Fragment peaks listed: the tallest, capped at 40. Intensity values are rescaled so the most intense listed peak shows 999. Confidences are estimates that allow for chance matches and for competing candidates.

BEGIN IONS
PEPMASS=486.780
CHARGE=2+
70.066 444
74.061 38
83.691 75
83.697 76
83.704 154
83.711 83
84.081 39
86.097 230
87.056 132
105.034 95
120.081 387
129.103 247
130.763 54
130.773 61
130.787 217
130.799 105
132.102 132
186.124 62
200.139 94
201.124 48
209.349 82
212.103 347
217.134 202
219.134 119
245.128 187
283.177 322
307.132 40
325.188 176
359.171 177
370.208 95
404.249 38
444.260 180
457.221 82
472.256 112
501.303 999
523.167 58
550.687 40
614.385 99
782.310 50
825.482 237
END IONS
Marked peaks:
132.10,y1 +L
219.13,y2 +S
404.25,y4 +GK
501.30,y5 +P
614.39,y6 +I
825.48,y8 +PN
245.13,b2 +FP
359.17,b3 +N
472.26,b4 +I
201.12,y2-H2O
217.13,a2
444.26,a4
186.12,GK internal
212.10,PN internal
283.18,PGK internal
325.19,PNI internal
370.21,PGKS internal
70.07,immonium P
84.08,immonium K-NH3
86.10,immonium L/I
87.06,immonium N
120.08,immonium F
Possible identities:
#1 FPNIPGKSL - 99%
PTMs: none | Elemental formula: C46H73N11O12 | Matched intensity: 74% | Bond coverage: 7 of 8 | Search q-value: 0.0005 | Organism: Homo sapiens

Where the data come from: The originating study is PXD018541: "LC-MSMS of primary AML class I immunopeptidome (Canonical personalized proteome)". In terms of species, the sample is from Homo sapiens. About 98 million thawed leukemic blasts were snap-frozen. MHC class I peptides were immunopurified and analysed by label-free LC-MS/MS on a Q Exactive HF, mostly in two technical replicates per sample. Sample details: material: leukemic blasts; clinical group: acute myeloid leukemia; extract: MHC class I peptides. Protease: none. The instrument was Q Exactive HF.